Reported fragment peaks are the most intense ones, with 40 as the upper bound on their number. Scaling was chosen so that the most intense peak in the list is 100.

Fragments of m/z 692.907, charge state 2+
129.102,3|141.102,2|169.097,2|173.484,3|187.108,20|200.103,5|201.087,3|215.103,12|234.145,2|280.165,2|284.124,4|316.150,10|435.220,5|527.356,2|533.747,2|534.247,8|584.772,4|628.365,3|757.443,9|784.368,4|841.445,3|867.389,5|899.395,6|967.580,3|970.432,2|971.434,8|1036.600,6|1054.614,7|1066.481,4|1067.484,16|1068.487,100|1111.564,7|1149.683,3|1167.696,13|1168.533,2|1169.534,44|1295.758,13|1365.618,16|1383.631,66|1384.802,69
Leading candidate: KVLSVETPLSIQA (0.90)
Theoretical neutral mass: 1383.7973 Da
Matched intensity: 27%
From protein: Mannose-6-phosphate isomerase (MPI, P34949)
Neutral mass: 1383.799 Da
Order not fixed by the main ion series: K1-V5, E6-T7, P8-L9
Assignments: 200.103 y2-H2O; 201.087 y2-NH3; 527.356 b5; 628.365 y6; 757.443 b7; 967.580 b9; 1036.600 b10-H2O; 1054.614 b10; 1149.683 b11-H2O; 1167.696 b11; 1295.758 b12; 1384.802 precursor

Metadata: Sample from Homo sapiens. Sample conditions: run type: fraction series; strain: SK-N-MC expressing HLA-A*02:01; material: cells; health: Ewing sarcoma; treatment: untreated; extract: HLA class I peptides (bb7.2 immunoprecipitation); fraction: 3. Enzyme field: none; sample not digested. Mass spectrometer: Orbitrap Fusion.